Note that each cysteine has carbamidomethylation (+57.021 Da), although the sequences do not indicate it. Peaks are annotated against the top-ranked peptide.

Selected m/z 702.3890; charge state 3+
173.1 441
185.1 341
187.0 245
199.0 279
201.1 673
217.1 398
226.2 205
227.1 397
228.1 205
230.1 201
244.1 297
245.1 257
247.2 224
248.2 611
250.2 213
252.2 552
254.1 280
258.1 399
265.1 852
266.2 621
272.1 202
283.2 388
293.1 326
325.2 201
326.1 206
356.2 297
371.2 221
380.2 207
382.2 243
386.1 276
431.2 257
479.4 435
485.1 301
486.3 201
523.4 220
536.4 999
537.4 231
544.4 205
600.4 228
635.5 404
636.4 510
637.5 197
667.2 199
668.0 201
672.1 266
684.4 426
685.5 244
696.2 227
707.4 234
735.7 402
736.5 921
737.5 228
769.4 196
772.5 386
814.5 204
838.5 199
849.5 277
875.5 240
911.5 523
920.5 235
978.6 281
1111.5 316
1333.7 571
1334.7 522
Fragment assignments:
283.2: y2 +QK[Label:13C(6)15N(2)]
382.2: y3 +V
479.4: y4 +P
536.4: y5 +G
635.5: y6 +V
736.5: y7 +T
849.5: y8 +I
978.6: y9 +E
1333.7: y12 +PEE
667.2: y12^2
735.7: y13^2 +K[Label:13C(6)15N(2)]
920.5: y17^2
523.4: b5
636.4: b6 +L
772.5: b7 +K[Label:13C(6)15N(2)]
265.1: y2-H2O
248.2: b2-H2O
537.4: y5 13C
637.5: b6 13C
737.5: y7 13C
1334.7: y12 13C
Match: K[Label:13C(6)15N(2)]EAGELK[Label:13C(6)15N(2)]PEEEITVGPVQK[Label:13C(6)15N(2)] [99%]
Mods: a heavy SILAC label on K1, a heavy SILAC label on K7 and a heavy SILAC label on K19
Molecular formula: C73[13C]18H153N17[15N]6O32
Monoisotopic mass: 2104.1478 Da
Precursor mass error: -1.2 ppm
From protein: Coatomer subunit beta (COPB1, P53618)
Location: 495-513
Organism: Homo sapiens

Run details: The sample was sourced from Homo sapiens. Recorded on Orbitrap Fusion. Fragments were measured at unit resolution, so match them within 0.5 m/z.